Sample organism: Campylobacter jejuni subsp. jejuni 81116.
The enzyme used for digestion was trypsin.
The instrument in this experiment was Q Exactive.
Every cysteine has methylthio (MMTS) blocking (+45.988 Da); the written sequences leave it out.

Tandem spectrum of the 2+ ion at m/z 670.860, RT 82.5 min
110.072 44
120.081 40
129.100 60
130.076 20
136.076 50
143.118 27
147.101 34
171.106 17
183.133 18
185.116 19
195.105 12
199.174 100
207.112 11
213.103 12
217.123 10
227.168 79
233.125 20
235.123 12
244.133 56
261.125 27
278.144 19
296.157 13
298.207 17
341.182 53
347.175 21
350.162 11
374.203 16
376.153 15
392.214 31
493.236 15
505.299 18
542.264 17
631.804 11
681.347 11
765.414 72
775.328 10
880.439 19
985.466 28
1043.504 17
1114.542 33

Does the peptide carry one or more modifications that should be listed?
No, nothing to report.

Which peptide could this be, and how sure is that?
ILAYDPYISASK (99%)

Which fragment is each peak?
136.076: imm(Y)
374.203: y4-18
376.153: YDP internal
392.214: y4
505.299: y5
765.414: y7
880.439: y8
1043.504: y9
1114.542: y10

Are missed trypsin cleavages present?
No missed cleavages.